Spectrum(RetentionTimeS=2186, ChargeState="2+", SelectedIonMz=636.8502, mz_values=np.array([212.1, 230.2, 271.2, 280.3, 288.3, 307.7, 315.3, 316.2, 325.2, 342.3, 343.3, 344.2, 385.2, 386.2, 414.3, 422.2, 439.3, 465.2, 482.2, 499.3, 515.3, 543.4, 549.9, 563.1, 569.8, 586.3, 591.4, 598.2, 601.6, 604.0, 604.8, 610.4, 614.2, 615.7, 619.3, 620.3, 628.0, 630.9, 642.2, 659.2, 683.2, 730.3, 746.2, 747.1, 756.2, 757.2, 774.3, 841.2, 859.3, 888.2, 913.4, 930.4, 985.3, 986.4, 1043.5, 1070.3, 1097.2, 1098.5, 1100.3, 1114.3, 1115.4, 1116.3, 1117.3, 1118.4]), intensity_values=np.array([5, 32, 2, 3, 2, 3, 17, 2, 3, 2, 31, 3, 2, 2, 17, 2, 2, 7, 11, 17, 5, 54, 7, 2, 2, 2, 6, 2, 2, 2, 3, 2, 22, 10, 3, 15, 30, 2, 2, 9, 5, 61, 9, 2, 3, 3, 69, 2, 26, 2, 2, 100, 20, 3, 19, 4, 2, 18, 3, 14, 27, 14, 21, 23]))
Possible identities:
#1 [TMT6plex]-IAEAC[Carbamidomethyl]PNIR, firm
Cleavages seen: 7 of 8
Precursor neutral mass: 1271.686 Da
Residues whose order the peaks leave open: P6-N7
Assignments: [(271.2, "y2-NH3"), (288.3, "y2"), (315.3, "a1"), (343.3, "b1"), (385.2, "y3-NH3"), (414.3, "b2"), (482.2, "y4-NH3"), (499.3, "y4"), (515.3, "a3"), (543.4, "b3"), (614.2, "b4"), (628.0, "precursor-H2O²⁺"), (659.2, "y5"), (730.3, "y6"), (774.3, "b5"), (859.3, "y7"), (913.4, "y8-NH3"), (930.4, "y8"), (985.3, "b7"), (986.4, "b7 M+1"), (1098.5, "b8")]

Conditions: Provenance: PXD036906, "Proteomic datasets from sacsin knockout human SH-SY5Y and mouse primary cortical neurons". The biological source of the sample is Mus musculus. Peptides were produced with trypsin as the protease. Precursors were fragmented using CID. Expect fragment mass errors of up to 0.5 m/z.